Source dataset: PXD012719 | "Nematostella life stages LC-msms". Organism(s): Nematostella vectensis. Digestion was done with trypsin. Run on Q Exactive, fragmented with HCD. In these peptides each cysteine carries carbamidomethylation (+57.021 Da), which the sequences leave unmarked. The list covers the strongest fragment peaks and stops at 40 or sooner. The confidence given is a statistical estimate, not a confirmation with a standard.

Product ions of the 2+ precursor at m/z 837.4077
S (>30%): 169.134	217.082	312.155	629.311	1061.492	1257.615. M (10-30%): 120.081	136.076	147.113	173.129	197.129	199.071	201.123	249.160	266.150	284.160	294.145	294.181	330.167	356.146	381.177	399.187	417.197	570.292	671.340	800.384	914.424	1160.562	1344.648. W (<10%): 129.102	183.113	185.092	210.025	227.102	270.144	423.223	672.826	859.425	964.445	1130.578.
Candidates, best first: {"ESLSPVFNETFEFK": 0.99}
Modifications: none
Elemental formula: C78H112N16O25
Monoisotopic mass: 1672.7985 Da
Matched intensity: 85%
Bonds covered: 12 of 13
Taxon: Nematostella vectensis
Stretches of unproven order: E1-S2
Annotated peaks:
m/z 120.081: imm(F)
m/z 129.102: y1-H2O
m/z 147.113: y1
m/z 169.134: internal-PV-CO
m/z 173.129: internal-SL-CO
m/z 183.113: internal-SL-H2O
m/z 185.092: internal-SP
m/z 197.129: internal-PV
m/z 199.071: b2-H2O
m/z 201.123: internal-SL
m/z 217.082: b2
m/z 266.150: internal-SPV-H2O
m/z 284.160: internal-SPV
m/z 294.181: y2
m/z 312.155: b3-H2O
m/z 330.167: b3
m/z 399.187: b4-H2O
m/z 417.197: b4
m/z 423.223: y3
m/z 570.292: y4
m/z 629.311: y10^2
m/z 671.340: y5
m/z 672.826: y11^2
m/z 800.384: y6
m/z 914.424: y7
m/z 1061.492: y8
m/z 1160.562: y9
m/z 1257.615: y10
m/z 1344.648: y11